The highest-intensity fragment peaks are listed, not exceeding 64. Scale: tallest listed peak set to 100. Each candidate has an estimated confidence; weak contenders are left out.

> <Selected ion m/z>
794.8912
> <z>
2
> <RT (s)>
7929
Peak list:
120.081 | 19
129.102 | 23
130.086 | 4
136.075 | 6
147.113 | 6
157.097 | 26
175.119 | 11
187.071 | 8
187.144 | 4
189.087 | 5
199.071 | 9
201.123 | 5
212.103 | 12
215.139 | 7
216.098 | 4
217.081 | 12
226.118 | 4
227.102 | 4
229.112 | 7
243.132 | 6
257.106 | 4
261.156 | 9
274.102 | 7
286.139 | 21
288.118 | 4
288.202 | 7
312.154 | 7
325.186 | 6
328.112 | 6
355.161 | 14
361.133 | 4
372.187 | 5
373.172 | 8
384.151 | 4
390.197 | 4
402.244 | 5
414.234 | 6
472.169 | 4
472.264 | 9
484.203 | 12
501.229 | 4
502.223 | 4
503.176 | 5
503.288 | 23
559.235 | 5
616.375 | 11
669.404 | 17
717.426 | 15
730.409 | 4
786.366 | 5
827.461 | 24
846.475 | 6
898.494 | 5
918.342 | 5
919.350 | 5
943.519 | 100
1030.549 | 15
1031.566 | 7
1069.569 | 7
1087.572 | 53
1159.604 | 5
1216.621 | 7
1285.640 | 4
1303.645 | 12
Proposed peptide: [Carbamyl]-LESEGSPETLTNLR
Probability: 0.99
Could also be: none in contention
PTMs: carbamylation on the N-terminus | Theoretical neutral mass: 1587.7740 Da | Species: Homo sapiens
Peak labels: 129.10: a1, 157.10: b1, 175.12: y1, 187.07: internal-EG, 187.14: internal-TL-CO, 189.09: internal-ES-CO, 199.07: internal-ES-H2O, 215.14: internal-TL, 216.10: internal-TN, 217.08: internal-ES, 227.10: internal-PE, 274.10: internal-SEG, 286.14: b2, 288.20: y2, 355.16: b3-H2O, 361.13: internal-SEGS, 373.17: b3, 402.24: y3, 472.26: y8^2, 484.20: b4-H2O, 503.29: y4, 559.24: b5, 616.38: y5, 717.43: y6, 846.48: y7, 943.52: y8, 1030.55: y9, 1069.57: y10-H2O, 1087.57: y10, 1216.62: y11, 1285.64: y12-H2O, 1303.65: y12

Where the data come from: In terms of species, the sample is from Homo sapiens. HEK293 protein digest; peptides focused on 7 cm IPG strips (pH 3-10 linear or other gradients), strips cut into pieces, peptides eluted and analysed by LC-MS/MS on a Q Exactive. Proteins were cut into peptides with trypsin. Fragmentation method: HCD.